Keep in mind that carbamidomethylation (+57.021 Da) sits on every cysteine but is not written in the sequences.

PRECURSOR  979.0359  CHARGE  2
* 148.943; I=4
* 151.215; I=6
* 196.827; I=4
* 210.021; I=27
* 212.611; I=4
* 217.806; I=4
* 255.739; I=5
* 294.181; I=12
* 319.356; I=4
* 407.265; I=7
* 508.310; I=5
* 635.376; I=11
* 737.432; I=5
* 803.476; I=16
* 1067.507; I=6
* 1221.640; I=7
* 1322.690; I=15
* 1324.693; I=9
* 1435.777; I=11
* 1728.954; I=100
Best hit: LDPPVITSTTEPVFITAR, probability 0.90
Molecular formula: C89H145N21O28 | Theoretical neutral mass: 1956.0568 Da | Error: +0.2 ppm | Intensity explained: 70% | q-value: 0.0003 | Source protein: Uncharacterized protein (NVIE_028080, A0A060HKP0) | Taxon: Nitrososphaera viennensis | Precursor neutral mass: 1956.057 Da | Stretches of unproven order: L1-D2, P3-V5, S8-E11, P12-R18
Annotation: 294.18 -> internal PPV, 407.27 -> internal PPVI, 508.31 -> internal PPVIT, 635.38 -> b6, 803.48 -> y7, 1221.64 -> y11, 1322.69 -> y12, 1435.78 -> y13, 1728.95 -> y16

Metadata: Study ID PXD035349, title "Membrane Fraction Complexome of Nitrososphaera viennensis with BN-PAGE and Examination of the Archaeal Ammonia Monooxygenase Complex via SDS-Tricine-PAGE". The sample comes from Nitrososphaera viennensis EN76. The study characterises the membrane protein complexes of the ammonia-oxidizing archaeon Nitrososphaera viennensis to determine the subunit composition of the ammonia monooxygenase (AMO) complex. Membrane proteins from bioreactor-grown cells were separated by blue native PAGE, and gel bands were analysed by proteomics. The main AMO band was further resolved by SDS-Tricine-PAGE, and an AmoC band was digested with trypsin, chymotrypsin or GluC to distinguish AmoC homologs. Membrane fractions were isolated by ultracentrifugation, solubilised with DDM and separated by 3-12% BN-PAGE or 15% SDS-Tricine-PAGE. Gel bands were reduced, alkylated and digested with trypsin, chymotrypsin or GluC, then desalted on C18 StageTips. Analysis by nanoLC-MS/MS on a Q Exactive HF-X with HCD. Sample conditions: strain: EN76; material: membrane fraction; medium: freshwater medium with ammonium chloride and pyruvate; setting: continuous bioreactor culture; extract: n-dodecyl-beta-D-maltoside solubilised membrane proteins, gel bands. Enzyme used for proteolysis: trypsin. Fragment peaks have been charge-reduced to 1+ wherever their charge could be determined.